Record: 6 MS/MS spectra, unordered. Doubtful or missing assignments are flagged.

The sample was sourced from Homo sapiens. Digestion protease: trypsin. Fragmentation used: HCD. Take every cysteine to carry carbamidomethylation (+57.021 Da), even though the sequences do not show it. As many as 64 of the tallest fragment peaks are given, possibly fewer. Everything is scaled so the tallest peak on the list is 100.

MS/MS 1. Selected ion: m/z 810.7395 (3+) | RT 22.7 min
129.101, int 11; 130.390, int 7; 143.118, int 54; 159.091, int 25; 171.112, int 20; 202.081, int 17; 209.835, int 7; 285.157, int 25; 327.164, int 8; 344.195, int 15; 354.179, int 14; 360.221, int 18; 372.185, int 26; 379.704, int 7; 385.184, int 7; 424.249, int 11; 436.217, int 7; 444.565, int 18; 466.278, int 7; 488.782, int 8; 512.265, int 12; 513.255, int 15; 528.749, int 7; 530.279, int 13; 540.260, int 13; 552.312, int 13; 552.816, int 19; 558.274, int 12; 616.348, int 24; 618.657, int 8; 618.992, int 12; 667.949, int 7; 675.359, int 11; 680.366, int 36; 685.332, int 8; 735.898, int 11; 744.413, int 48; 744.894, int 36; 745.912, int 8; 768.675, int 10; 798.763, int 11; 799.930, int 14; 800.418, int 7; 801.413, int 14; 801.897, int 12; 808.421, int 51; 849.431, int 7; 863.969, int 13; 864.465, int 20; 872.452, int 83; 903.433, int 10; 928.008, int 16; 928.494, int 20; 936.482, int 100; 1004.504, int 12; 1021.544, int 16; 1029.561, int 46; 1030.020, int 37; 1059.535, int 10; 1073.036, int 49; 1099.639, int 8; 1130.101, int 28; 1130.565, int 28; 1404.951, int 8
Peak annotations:
- a2, 143.118
- Imm-W, 159.091
- b2, 171.112
- int NS, 202.081
- b3, 285.157
- a4, 344.195
- b4-18, 354.179
- y6^2, 360.221
- b4, 372.185
- int QQQ, 385.184
- y7^2, 424.249
- y4, 466.278
- b5-18, 540.260
- y9^2, 552.312
- y9^2 iso1, 552.816
- b5, 558.274
- y10^2, 616.348
- y11^2, 680.366
- y13^2, 808.421
- y14^2, 872.452
- y15^2, 936.482
- y17^2, 1073.036
Best candidate: GLNSWQQQQQQQQQPRPPPR at M+1
Certainty: 85%
Runners-up: nothing close
Elemental formula: C103H161N37O32
Backbone bonds with an ion: 12 of 19
Residues the ladder does not order: G1-L2, P15-R16, P17-R20

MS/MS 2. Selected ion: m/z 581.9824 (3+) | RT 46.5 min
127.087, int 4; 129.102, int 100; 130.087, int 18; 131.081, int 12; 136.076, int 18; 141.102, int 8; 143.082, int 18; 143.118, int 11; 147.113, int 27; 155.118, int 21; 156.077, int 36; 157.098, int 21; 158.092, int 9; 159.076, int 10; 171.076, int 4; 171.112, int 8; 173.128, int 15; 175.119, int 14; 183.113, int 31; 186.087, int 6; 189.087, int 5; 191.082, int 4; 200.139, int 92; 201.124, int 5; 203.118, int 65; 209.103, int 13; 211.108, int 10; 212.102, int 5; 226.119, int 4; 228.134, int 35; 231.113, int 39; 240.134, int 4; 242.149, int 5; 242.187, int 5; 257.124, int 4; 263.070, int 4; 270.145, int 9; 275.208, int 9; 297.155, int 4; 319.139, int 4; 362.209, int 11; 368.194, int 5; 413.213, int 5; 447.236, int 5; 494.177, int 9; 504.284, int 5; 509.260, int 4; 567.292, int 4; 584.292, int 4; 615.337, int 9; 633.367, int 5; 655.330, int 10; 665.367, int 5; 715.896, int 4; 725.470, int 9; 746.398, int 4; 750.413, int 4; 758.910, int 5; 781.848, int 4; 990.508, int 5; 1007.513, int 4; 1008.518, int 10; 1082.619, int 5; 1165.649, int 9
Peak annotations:
- y1-18, 129.102
- y1-17, 130.087
- y1, 147.113
- a2, 200.139
- b2-17, 211.108
- b2, 228.134
- y2, 275.208
- b3-18, 297.155
- y10^2, 615.337
- y6, 725.470
- y13^2, 758.910
- y9, 1082.619
Best candidate: NLSTVM[Oxidation]DEIHTVLKK
Certainty: 90%
Runners-up: nothing close
Elemental formula: C75H130N20O25S
Mass error: +1.0 ppm
Backbone bonds with an ion: 6 of 14
Residues the ladder does not order: N1-L2, S3-V5, D7-I9, H10-L13

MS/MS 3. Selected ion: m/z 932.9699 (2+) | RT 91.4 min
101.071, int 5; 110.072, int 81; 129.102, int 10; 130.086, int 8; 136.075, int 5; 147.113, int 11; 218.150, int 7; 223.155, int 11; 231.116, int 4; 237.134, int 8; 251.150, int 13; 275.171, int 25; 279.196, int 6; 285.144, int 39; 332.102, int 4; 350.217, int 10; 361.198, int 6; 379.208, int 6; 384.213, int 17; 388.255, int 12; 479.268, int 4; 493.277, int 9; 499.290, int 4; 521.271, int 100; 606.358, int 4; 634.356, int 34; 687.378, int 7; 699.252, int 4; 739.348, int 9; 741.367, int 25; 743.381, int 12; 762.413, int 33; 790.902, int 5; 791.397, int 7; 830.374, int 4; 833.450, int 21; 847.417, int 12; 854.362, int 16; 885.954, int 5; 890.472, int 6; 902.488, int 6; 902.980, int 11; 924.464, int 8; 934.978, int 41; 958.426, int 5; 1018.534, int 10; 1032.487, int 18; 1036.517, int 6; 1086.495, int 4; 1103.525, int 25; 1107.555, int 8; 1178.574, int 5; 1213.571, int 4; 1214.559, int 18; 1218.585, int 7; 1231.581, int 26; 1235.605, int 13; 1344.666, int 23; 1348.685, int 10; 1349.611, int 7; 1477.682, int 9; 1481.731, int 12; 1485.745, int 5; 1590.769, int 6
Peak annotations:
- Imm-Q, 101.071
- Imm-H, 110.072
- y1-18, 129.102
- y1-17, 130.086
- y1, 147.113
- y2, 218.150
- int HL-28, 223.155
- int VH, 237.134
- int HL, 251.150
- y3, 275.171
- b2, 285.144
- int CGN, 332.102
- int IVH, 350.217
- int HLQ, 379.208
- b3, 384.213
- y4, 388.255
- a4, 493.277
- y5-17, 499.290
- b4, 521.271
- a5, 606.358
- b5, 634.356
- y7, 687.378
- b13^2, 739.348
- y14^2, 741.367
- b6, 762.413
- y15^2, 790.902
- y15^2 iso1, 791.397
- y8-17, 830.374
- b7, 833.450
- b8, 890.472
- precursor-17^2, 924.464
- b9, 1018.534
- y10, 1032.487
- y11-17, 1086.495
- y11, 1103.525
- y12-17, 1214.559
- y12, 1231.581
- y13, 1344.666
- b13, 1477.682
- y14, 1481.731
- b14, 1590.769
Best candidate: [Acetyl]-EIVHLQAGQCGNQIGAK
Certainty: 50%
Runners-up: [Acetyl]-EIVHIQAGQCGNQIGAK 50%
These differ only by I and L, which have the same mass.

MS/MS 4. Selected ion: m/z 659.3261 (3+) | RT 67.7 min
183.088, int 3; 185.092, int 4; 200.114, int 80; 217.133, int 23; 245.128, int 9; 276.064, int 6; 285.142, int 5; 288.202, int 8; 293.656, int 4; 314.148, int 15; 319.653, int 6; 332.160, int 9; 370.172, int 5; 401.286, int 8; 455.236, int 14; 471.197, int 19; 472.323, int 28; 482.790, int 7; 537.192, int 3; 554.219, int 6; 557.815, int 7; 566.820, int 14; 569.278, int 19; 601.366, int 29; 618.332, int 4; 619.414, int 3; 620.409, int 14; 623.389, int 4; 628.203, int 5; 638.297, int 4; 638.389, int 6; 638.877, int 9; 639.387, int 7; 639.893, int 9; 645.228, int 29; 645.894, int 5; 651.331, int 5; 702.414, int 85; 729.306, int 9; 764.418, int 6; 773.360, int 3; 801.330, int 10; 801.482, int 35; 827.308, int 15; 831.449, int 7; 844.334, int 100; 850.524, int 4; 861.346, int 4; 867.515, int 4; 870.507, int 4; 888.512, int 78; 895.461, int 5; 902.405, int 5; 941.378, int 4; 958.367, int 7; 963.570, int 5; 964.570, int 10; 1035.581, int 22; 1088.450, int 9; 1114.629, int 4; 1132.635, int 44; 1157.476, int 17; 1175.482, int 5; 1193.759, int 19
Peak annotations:
- int PS, 185.092
- b1, 200.114
- int PF-28, 217.133
- int PF, 245.128
- int CD, 276.064
- b5^2, 285.142
- y2, 288.202
- int PFS-18, 314.148
- int PFS, 332.160
- int PSAN, 370.172
- y3, 401.286
- b4, 455.236
- b8^2, 471.197
- y4, 472.323
- y10-18^2, 557.815
- y10^2, 566.820
- b5, 569.278
- y5, 601.366
- int PSANCD, 645.228
- y6, 702.414
- b6, 729.306
- y7, 801.482
- b7-17, 827.308
- b7, 844.334
- y8-18, 870.507
- y8, 888.512
- b8, 941.378
- y9, 1035.581
- b9, 1088.450
- y10-18, 1114.629
- y10, 1132.635
- b10-18, 1157.476
- b10, 1175.482
Best candidate: [Carbamyl]-RPSANCDPFSVTEALIR
Certainty: 99%
Runners-up: nothing close
Elemental formula: C83H134N26O28S
Mass error: -0.9 ppm
Backbone bonds with an ion: 13 of 16
Residues the ladder does not order: P2-A4, I16-R17

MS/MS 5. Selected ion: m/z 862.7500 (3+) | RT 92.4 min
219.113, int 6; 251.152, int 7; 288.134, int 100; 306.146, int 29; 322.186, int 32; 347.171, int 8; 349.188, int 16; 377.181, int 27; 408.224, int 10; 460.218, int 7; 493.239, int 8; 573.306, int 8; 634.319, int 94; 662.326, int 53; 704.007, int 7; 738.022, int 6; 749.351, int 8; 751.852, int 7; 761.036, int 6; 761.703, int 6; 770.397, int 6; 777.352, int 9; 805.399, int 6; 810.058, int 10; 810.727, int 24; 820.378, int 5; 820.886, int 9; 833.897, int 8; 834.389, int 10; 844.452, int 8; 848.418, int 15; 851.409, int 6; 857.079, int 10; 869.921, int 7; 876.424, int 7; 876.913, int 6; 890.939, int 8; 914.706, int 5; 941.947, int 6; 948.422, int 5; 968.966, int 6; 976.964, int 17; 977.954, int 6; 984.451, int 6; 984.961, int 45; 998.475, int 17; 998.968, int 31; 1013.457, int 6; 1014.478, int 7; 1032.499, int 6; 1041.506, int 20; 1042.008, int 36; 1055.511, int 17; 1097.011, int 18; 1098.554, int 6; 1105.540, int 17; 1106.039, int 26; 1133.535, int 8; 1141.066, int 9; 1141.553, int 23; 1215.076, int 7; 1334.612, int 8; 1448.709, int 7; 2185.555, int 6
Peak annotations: none
Best candidate: unknown

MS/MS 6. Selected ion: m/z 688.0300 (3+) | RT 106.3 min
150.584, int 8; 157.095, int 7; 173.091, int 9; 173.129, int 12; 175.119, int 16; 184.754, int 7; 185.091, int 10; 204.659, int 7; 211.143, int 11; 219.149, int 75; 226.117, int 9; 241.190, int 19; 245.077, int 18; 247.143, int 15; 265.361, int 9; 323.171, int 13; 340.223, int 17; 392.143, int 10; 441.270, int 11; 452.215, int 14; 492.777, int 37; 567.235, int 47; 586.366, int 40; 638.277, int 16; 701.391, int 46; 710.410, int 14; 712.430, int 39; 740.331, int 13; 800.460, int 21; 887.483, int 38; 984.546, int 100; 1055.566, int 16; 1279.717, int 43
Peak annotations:
- int AT, 173.091
- y1, 175.119
- int PS, 185.091
- int PQ, 226.117
- a2, 241.190
- int ED, 245.077
- int PPQ, 323.171
- b3, 340.223
- b4, 441.270
- int PPQE, 452.215
- y9^2, 492.777
- y5, 586.366
- int PPQEDA, 638.277
- y6, 701.391
- y7, 800.460
- y9, 984.546
Best candidate: [Acetyl]-ILATPPQEDAPSVDIANIR
Certainty: 99%
Runners-up: nothing close
Elemental formula: C90H148N24O31
Mass error: -2.9 ppm
Backbone bonds with an ion: 7 of 18
Residues the ladder does not order: I1-A3, P5-A10, P11-S12, I15-I18